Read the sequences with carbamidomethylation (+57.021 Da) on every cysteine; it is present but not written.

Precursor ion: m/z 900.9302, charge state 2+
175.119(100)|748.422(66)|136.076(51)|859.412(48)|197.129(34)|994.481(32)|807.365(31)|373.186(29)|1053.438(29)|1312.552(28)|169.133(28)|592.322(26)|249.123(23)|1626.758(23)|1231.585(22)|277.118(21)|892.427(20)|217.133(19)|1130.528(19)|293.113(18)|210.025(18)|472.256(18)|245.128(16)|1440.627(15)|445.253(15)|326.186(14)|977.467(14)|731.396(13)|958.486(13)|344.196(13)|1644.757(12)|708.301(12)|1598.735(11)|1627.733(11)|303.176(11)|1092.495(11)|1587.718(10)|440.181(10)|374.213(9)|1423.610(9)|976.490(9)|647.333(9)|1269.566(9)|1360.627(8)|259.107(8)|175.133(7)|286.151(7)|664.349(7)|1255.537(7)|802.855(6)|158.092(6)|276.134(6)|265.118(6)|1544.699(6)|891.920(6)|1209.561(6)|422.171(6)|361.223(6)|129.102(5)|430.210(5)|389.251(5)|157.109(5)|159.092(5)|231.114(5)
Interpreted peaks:
175.119  y1 +R
303.176  y2 +Q
374.213  y3 +A
445.253  y4 +A
592.322  y5 +F
748.422  y6 +R
994.481  y8 +MD
802.855  y13^2+
197.129  b2 +VP
344.196  b3 +F
472.256  b4 +Q
807.365  b7 +GYD
1053.438  b9 +MD
1626.758  b14
157.109  y1-H2O
158.092  y1-NH3
286.151  y2-NH3
731.396  y6-NH3
976.490  y8-H2O
977.467  y8-NH3
1092.495  y9-NH3
1255.537  y10-NH3
1312.552  y11-NH3
1440.627  y12-NH3
1587.718  y13-NH3
326.186  b3-H2O
169.133  a2
1598.735  a14
891.920  precursor-H2O^2+
892.427  precursor-NH3^2+
217.133  int PF-CO
245.128  int PF
276.134  int FQ
373.186  int PFQ
430.210  int PFQG
708.301  int PFQGYD
136.076  imm. Y
Proposed peptides:
1) VPFQGYDMDRFAAQR: very high
Molecular formula: C80H117N23O23S
Error: +2.5 ppm
Bonds covered: 10 of 14
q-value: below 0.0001
Species: Leishmania tarentolae
Precursor neutral mass: 1799.846 Da

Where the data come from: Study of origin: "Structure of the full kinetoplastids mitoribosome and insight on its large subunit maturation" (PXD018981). Species listed for the study: Leishmania tarentolae and Trypanosoma cruzi cruzi. Proteins were proteolysed with trypsin. For these measurements the instrument was Q Exactive and fragmentation was done by HCD.